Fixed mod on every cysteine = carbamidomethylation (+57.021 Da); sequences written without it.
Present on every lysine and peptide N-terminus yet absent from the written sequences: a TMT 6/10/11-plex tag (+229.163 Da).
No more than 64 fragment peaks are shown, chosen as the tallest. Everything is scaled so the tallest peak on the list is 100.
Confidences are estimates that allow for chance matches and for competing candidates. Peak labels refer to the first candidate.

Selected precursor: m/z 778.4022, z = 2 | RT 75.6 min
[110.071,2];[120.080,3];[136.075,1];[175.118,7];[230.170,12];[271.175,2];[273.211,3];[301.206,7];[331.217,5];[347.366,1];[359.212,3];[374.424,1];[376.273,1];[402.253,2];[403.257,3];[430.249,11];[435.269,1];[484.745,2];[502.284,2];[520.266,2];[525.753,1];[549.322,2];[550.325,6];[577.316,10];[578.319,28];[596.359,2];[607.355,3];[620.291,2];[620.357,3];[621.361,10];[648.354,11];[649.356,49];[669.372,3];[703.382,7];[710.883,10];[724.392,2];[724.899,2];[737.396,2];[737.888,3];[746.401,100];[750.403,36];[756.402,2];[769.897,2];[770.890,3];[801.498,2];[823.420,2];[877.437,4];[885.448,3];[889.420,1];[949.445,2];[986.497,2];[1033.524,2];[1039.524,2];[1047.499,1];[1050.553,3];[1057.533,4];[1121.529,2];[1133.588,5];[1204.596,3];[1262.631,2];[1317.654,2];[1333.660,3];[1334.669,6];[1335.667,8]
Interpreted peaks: 175.12 [y1], 435.27 [y3], 607.36 [y5], 823.42 [y7], 1050.55 [y9], 359.21 [b1], 620.29 [b3], 949.45 [b6], 1121.53 [b8], 271.18 [y2-NH3], 1033.52 [y9-NH3], 1133.59 [y10-CH4SO], 669.37 [b4-CH4SO], 756.40 [b5-CH4SO], 885.45 [b6-CH4SO], 986.50 [b7-CH4SO], 1057.53 [b8-CH4SO], 1204.60 [b9-CH4SO], 331.22 [a1], 746.40 [p-CH4SO++], 769.90 [p-NH3++], 120.08 [imm F], 230.17 [tag ion]
Hits:
#1 EM(ox)NLSETAFIR [90%]
Modified residues: oxidation on M2; Backbone bonds with an ion: 7 of 10; Protein match: Phenazine biosynthesis like protein domain containing (PBLD, A0ABI7ZBV2); Location: 41-51; Organism: Felis catus; Residues whose order the peaks leave open: S5-E6, T7-A8, F9-I10

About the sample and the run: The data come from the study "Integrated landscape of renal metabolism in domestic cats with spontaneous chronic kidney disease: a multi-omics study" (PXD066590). Taxonomy: Felis catus. Sample conditions: material: kidney cortex. Enzyme used for proteolysis: trypsin. Run on Orbitrap Fusion Lumos.